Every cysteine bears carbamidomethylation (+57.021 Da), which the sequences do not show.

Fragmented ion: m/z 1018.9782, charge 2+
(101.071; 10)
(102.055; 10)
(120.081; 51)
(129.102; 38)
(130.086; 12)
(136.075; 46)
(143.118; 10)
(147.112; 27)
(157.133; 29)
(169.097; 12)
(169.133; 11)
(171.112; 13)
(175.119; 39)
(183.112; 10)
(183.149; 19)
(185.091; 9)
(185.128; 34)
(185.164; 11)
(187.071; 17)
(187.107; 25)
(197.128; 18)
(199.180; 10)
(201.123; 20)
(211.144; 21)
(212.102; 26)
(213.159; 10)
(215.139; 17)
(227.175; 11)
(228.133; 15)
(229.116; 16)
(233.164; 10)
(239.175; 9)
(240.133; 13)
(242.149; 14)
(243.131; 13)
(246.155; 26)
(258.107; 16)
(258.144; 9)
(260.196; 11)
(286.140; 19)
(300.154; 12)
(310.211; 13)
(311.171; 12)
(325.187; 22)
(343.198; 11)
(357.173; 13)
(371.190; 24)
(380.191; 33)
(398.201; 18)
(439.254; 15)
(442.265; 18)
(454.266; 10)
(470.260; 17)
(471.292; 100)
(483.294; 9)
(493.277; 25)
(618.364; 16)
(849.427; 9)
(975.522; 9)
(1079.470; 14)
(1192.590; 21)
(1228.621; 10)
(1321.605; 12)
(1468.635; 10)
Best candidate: ALEGVVM(ox)ELDDCAFPNLK
P(correct): 0.90
PTMs: oxidation on M7; Explained intensity: 43%; Bond coverage: 11 of 17; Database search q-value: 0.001; Order not fixed by the main ion series: A1-L2, E3-G4, E8-L9, C12-A13, P15-N16
Peak labels: 147.11: y1, 260.20: y2, 471.29: y4, 618.36: y5, 849.43: y7, 1079.47: y9, 1321.61: y11, 1468.64: y12, 185.13: b2, 371.19: b4, 470.26: b5, 129.10: y1-H2O, 130.09: y1-NH3, 454.27: y4-NH3, 157.13: a2, 343.20: a4, 442.27: a5, 286.14: int(EGV), 300.15: int(LEG), 325.19: int(PNL), 102.06: E immonium, 120.08: F immonium

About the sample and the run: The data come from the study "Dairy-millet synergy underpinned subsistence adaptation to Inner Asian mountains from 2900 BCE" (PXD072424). Palaeoproteomic analysis of archaeological human dental calculus from a long-used mountain cemetery, spanning about 3000 BCE to 1400 CE. It traces dairy consumption, including the milk species, over time alongside isotope evidence for millet consumption. Each run is calculus from one individual, with one individual injected twice. Conditions of this sample: organism: Homo sapiens; material: dental calculus; extract: EDTA demineralization, FASP tryptic digest. Digestion enzyme: trypsin. Recorded on Q Exactive HF.